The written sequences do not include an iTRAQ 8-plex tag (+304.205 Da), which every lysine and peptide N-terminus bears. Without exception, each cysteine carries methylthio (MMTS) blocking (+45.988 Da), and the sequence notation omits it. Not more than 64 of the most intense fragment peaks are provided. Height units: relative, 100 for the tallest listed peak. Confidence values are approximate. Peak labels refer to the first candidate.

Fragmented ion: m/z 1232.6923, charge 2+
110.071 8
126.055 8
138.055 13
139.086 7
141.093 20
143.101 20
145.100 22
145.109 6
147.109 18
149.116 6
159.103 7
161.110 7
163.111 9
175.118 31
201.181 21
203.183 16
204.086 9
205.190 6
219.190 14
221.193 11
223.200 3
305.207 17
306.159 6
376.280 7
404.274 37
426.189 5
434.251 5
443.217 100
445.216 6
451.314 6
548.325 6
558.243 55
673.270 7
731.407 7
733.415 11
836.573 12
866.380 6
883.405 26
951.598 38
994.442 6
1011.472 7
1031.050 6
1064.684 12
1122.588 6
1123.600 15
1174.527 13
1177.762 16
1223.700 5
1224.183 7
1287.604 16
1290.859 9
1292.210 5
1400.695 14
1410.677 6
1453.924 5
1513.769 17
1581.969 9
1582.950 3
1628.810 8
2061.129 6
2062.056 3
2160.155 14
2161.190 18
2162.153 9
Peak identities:
ion	m/z
imm H	110.071
y1	175.118
y2	306.159
a1	376.280
b1	404.274
y3-NH3	426.189
y3	443.217
y4	558.243
y5	673.270
b2	836.573
y7-NH3	866.380
y7	883.405
b3	951.598
y8-NH3	994.442
y8	1011.472
y14 2+	1031.050
b4	1064.684
y9	1174.527
b5	1177.762
prec-H2O 2+	1223.700
prec-NH3 2+	1224.183
y10	1287.604
b6	1290.859
y11	1400.695
b7	1453.924
y12	1513.769
b8	1581.969
y13	1628.810
y14	2061.129
Call: VKDIILYQPIDDHMR
Confidence: 99%
Not ruled out: nothing close
Elemental formula: C97[13C]14H182N28[15N]2O30S
Mass error: -2.8 ppm
Explained intensity: 58%
Backbone bonds with an ion: 13 of 14
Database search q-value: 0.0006
Neutral mass: 2463.370 Da

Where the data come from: The sample was taken from Trichinella pseudospiralis. The sample: material: excretory-secretory products of muscle larvae; time: muscle larva stage; isolates mixed: USA, Australia, Russia (2 channels each). The proteins had been digested by trypsin. Instrument of acquisition: Q Exactive.